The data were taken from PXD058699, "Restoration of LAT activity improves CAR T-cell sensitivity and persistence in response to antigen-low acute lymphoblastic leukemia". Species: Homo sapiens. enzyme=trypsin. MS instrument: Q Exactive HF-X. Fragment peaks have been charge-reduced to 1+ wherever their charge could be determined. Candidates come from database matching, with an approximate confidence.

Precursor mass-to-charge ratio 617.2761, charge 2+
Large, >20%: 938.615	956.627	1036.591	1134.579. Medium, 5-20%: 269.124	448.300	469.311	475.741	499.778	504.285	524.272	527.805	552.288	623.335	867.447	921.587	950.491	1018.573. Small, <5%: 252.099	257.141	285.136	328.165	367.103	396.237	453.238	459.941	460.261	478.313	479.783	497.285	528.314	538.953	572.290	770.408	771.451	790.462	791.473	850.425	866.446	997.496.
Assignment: GQT[Phospho]PFAGTQDK[Label:2H(4)] [90%]
Modifications: phosphorylation on T3 and a SILAC label on K11 | Elemental formula: C49H73[2H]4N14O21P | Mass error: +0.0 ppm | Share of listed intensity explained: 13% | Bonds covered: 4 of 10 | Protein: Histone-lysine N-methyltransferase 2D (KMT2D, O14686) | Protein positions: 2735-2745 | Species: Homo sapiens | Neutral mass: 1232.538 Da | Order taken from the database: G1-T3, G7-K11
Peaks accounted for: b3-H3PO4 = 269.124, b3 = 367.103, y9-H3PO4++ = 475.741, y5 = 552.288, y6 = 623.335, y7 = 770.408, y8-NH3 = 850.425, y8 = 867.447, y9-H3PO4 = 950.491